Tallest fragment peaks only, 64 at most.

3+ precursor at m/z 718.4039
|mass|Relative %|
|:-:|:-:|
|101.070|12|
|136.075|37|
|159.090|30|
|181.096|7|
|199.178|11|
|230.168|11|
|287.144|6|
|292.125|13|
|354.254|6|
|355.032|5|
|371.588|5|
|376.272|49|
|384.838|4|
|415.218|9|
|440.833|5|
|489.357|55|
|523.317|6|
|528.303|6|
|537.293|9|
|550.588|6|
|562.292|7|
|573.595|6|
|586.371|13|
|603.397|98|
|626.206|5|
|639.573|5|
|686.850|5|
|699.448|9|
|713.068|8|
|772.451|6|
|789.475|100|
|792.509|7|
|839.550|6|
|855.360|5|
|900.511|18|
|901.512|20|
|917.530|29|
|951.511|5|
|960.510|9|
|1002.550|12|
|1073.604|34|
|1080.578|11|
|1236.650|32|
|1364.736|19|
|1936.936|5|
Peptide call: LLDK[TMT6plex]SDTAYQWNLK[TMT6plex]
Conf.: 0.99
Other contenders: none
Theoretical neutral mass: 2152.1934 Da
Matched intensity: 83%
Protein match: Oligodendrocyte-myelin glycoprotein (Omg, Q63912)
Measured neutral mass: 2152.190 Da
Residues the ladder does not order: L1-K4, S5-D6
What each peak is: {"Q immonium": 101.070, "Y immonium": 136.075, "W immonium": 159.090, "a2": 199.178, "tag ion": 230.168, "int. YQ": 292.125, "y1": 376.272, "y2": 489.357, "b8-H2O^2": 528.303, "b8^2": 537.293, "y3-NH3": 586.371, "y3": 603.397, "b4": 699.448, "y4-NH3": 772.451, "y4": 789.475, "y5-NH3": 900.511, "b6": 901.512, "y5": 917.530, "b7": 1002.550, "b8": 1073.604, "y6": 1080.578, "b9": 1236.650, "b10": 1364.736}

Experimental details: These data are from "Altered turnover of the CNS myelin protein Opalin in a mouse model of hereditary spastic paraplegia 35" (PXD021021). The sample was sourced from Mus musculus. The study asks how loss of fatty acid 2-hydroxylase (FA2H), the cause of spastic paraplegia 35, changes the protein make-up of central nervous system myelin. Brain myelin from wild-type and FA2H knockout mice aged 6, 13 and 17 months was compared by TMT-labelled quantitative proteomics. The sample: material: brain myelin; mixed conditions: wild type and FA2H knockout at 6, 13 and 17 months. Protein cleavage by trypsin. MS used: LTQ Orbitrap Velos. Processing: isotope clusters collapsed and converted to charge 1; other peaks left as measured.